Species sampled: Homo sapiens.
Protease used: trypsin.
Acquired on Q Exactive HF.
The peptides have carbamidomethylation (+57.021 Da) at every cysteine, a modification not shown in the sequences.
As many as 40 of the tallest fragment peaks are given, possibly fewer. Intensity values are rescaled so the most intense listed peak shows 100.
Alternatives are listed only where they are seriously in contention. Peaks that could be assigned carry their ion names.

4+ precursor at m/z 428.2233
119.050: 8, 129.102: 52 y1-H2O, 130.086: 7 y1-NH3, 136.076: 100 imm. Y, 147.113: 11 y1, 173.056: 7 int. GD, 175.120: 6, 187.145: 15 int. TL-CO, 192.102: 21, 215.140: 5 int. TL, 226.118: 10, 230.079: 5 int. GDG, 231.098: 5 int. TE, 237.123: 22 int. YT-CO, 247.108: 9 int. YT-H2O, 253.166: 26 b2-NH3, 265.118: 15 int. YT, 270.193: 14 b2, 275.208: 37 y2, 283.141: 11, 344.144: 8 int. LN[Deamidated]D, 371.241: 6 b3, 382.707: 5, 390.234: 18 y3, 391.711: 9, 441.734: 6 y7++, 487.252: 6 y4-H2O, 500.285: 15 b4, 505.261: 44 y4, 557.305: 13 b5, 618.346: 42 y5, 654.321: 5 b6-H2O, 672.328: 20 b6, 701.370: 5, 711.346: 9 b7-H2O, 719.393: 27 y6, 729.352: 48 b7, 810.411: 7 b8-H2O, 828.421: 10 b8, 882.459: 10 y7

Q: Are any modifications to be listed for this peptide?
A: Yes. The peptide carries the following: deamidation on N12.

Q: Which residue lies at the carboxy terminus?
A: Lysine, written K.

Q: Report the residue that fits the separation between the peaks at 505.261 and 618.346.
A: Gap 113.085: leucine or isoleucine (L/I), residue mass 113.084.

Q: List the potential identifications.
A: LRTEGDGVYTLN[Deamidated]DKK
Estimated confidence: 99%
Other contenders: none close

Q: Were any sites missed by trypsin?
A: 2 (after R2 and K14).

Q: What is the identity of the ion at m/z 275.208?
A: You are looking at y2 at m/z 275.208, which corresponds to the last 2 residues (KK), charge 1+.

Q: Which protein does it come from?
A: Haptoglobin (HP, P00738), residues 58 to 72 (not unique: other genes encoding it, 1).

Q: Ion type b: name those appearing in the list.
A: b2, b3, b4, b5, b6, b7 and b8.